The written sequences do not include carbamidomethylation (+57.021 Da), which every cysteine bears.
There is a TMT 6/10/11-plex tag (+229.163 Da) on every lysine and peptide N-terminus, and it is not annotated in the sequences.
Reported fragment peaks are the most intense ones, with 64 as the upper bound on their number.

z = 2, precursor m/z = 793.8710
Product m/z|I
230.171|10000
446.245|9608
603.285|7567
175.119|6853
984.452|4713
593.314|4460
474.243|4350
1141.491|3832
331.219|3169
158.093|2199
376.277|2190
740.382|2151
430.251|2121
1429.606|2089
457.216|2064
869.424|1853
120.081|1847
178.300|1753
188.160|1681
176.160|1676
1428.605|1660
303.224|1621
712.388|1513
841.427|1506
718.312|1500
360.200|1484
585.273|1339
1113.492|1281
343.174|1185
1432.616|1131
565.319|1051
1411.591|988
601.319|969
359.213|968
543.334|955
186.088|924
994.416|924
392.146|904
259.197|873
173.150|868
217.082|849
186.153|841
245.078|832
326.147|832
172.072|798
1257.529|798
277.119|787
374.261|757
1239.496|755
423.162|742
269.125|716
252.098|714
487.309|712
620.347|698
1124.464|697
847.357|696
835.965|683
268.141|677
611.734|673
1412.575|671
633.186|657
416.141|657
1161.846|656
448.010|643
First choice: TDFFEDENGQR 0.99
Formula: C65[13C]4H100N17[15N]O25; Theoretical neutral mass: 1585.7212 Da; Precursor mass error: +4.0 ppm; Matched intensity: 73%; Backbone bonds with an ion: 9 of 10; Protein: Fatty acid CoA ligase Acsl3 (Acsl3, Q9CZW4); Protein positions: 548-558; Species: Mus musculus; Residues whose order the peaks leave open: G9-Q10
Fragment ions: 120.081 F immonium; 158.093 y1-NH3; 172.072 internal NG; 175.119 y1; 186.088 internal GQ; 217.082 internal ED-CO; 230.171 intact tag; 245.078 internal ED; 277.119 internal FE; 303.224 a1; 331.219 b1; 343.174 y3-NH3; 360.200 y3; 392.146 internal FED; 416.141 internal DENG; 446.245 b2; 457.216 y4-NH3; 474.243 y4; 565.319 a3; 585.273 y5-H2O; 593.314 b3; 603.285 y5; 712.388 a4; 718.312 y6; 740.382 b4; 841.427 a5; 847.357 y7; 869.424 b5; 984.452 b6; 994.416 y8; 1113.492 b7; 1124.464 y9-NH3; 1141.491 y9; 1239.496 y10-NH3

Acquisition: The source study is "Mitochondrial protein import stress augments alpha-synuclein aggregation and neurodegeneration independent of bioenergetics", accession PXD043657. The sample under study is from Mus musculus. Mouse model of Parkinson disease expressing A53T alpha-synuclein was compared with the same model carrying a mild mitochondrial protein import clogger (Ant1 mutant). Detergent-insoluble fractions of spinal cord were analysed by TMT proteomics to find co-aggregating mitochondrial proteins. Recorded for this sample: material: spinal cord, Triton X-100 insoluble fraction; extract: 0.5% Triton X-100 insoluble fraction. The proteins underwent trypsin digestion. Analysis was carried out on Orbitrap Fusion Lumos.